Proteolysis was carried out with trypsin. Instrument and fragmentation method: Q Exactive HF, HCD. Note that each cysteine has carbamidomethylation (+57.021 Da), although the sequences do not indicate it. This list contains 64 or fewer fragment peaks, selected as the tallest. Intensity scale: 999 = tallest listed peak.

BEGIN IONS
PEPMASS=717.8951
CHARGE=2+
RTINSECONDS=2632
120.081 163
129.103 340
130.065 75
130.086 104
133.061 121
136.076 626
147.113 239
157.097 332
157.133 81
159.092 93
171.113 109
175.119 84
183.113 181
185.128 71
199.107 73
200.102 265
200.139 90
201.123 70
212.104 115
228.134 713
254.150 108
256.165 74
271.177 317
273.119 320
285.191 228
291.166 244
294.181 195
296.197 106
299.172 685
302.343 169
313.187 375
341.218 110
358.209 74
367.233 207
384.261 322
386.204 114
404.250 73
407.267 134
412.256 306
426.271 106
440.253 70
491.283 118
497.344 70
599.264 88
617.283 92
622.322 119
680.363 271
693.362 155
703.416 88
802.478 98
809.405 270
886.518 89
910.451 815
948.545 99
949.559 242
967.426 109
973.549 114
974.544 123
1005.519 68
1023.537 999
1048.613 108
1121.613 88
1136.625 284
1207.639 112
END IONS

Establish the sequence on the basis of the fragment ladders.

At charge 2+, a precursor m/z of 717.8951 gives a neutral mass of 1433.776 Da.

Series: y; read from: C-terminus; start: water plus a proton (19.018):
y1 147.113: +128.095 = K
y2 294.181: +147.068 = F
y3 407.267: +113.086 = L/I
y 680.363: +273.096 = a gap, perhaps C(+57.02) + L/I, or S + W
y 809.405: +129.042 = E
y 910.451: +101.046 = T
y 1023.537: +113.086 = L/I
y 1136.625: +113.088 = L/I
How far from the last y ion to MH+? 298.16 = unidentified residues

b ions in order from the N-terminus, measured from a proton (1.007):
b 157.097: +156.090 = a gap, perhaps R, or G + V
b 228.134: +71.037 = A
b 299.172: +71.038 = A
b 412.256: +113.084 = L/I

Reading, N- to C-terminus: [156.090]AALLTE[273.096]LFK (unresolved stretches are given as masses). I and L are not distinguished.

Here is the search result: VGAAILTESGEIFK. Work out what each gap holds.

The gap of 156.090 is VG, calculated 156.090.
The gap of 273.096 is SGE, calculated 273.096.
Whole peptide: calculated 1433.777 Da, measured 1433.776.

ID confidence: 99%
Peaks accounted for: immonium F (120.081); a2 (129.103); y1-NH3 (130.086); y1 (147.113); b2 (157.097); int(AI-CO) (157.133); int(AI) (185.128); int(GAA) (200.102); a3 (200.139); b3 (228.134); int(AAI) (256.165); a4 (271.177); y2 (294.181); b4 (299.172); int(GAAI) (313.187); a5 (384.261); y3 (407.267); b5 (412.256); y6 (680.363); y7 (809.405); y8 (910.451); y9-H2O (1005.519); y9 (1023.537); y10 (1136.625)